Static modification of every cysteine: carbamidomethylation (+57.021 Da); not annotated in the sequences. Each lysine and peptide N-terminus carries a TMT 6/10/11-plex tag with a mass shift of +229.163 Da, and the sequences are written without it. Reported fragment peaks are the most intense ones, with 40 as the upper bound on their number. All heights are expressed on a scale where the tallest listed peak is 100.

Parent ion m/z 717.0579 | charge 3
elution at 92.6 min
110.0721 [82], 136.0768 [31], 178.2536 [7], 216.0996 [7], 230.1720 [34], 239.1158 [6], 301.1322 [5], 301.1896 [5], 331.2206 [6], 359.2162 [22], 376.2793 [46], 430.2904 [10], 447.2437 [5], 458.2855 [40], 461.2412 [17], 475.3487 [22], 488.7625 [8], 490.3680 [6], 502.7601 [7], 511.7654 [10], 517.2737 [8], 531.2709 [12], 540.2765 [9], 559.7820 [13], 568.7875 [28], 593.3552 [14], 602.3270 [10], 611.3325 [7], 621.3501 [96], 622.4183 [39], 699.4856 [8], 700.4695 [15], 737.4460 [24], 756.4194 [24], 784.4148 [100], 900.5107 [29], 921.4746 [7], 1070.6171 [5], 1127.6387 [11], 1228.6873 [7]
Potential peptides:
* EVYYHTGGIYDFVK - confident, 99%
PTMs: only the fixed ones | Chemical formula: C97[13C]8H151N19[15N]2O27 | Theoretical neutral mass: 2148.1297 Da | Precursor error: +10.3 ppm | Matched intensity: 91% | Cleavages seen: 13 of 13 | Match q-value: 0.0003 | Source protein: DNA gyrase subunit B (gyrB, B8FXX0) | Position in protein: 225-238 | Organism: Desulfitobacterium hafniense | Order not shown by the fragments: none
Peak annotations:
110.0721 [82] (imm(H)), 136.0768 [31] (imm(Y)), 178.2536 [7] (unknown), 216.0996 [7] (int(TGG)), 230.1720 [34] (intact tag), 239.1158 [6] (int(HT)), 301.1322 [5] (int(YH)), 301.1896 [5] (unknown), 331.2206 [6] (a1), 359.2162 [22] (b1), 376.2793 [46] (y1), 430.2904 [10] (a2), 447.2437 [5] (unknown), 458.2855 [40] (b2), 461.2412 [17] (b5 2+), 475.3487 [22] (y2), 488.7625 [8] (unknown), 490.3680 [6] (unknown), 502.7601 [7] (b6-H2O 2+), 511.7654 [10] (b6 2+), 517.2737 [8] (unknown), 531.2709 [12] (b7-H2O 2+), 540.2765 [9] (b7 2+), 559.7820 [13] (b8-H2O 2+), 568.7875 [28] (b8 2+), 593.3552 [14] (a3), 602.3270 [10] (unknown), 611.3325 [7] (unknown), 621.3501 [96] (b3), 622.4183 [39] (y3), 699.4856 [8] (unknown), 700.4695 [15] (unknown), 737.4460 [24] (y4), 756.4194 [24] (a4), 784.4148 [100] (b4), 900.5107 [29] (y5), 921.4746 [7] (b5), 1070.6171 [5] (y7), 1127.6387 [11] (y8), 1228.6873 [7] (y9)

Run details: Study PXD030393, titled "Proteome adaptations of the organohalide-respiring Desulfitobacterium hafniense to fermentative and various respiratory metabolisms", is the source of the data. Source species: Desulfitobacterium hafniense DCB-2. Recorded for this sample: strain: DCB-2; material: cells; extract: OFF-Gel peptide fraction; fraction: 05. Proteins were subjected to digestion with trypsin. The instrument was Orbitrap Fusion Lumos, and the fragmentation method was HCD.